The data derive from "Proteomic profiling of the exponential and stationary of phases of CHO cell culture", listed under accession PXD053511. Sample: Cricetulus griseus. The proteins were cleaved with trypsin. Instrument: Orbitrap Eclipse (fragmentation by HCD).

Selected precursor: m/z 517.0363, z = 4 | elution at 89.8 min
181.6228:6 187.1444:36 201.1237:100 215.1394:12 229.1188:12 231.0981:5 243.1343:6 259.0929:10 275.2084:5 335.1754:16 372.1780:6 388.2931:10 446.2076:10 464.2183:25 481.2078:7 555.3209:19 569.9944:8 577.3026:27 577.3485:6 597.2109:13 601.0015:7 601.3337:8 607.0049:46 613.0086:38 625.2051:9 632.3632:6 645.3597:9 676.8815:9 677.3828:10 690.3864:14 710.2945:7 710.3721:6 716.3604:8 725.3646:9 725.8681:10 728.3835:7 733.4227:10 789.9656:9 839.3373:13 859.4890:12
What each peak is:
275.2084: y2+
388.2931: y3+
632.3632: y5+
859.4890: y7+
555.3209: y9++
676.8815: y11++
733.4227: y12++
789.9656: y13++
569.9944: y14+++
613.0086: y15+++
229.1188: b2+
201.1237: a2+
215.1394: int IE-CO
231.0981: int EE-CO
243.1343: int IE
259.0929: int EE
372.1780: int IEE
677.3828: y11++ isotope
Candidate: DIEEIIKDIHNLEDIKK (secure)
Error: +2.8 ppm
Cleavages seen: 10 of 16
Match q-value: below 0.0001
Residues the ladder does not order: D1-I2, K7-D8, I9-H10, N11-L12, E13-D14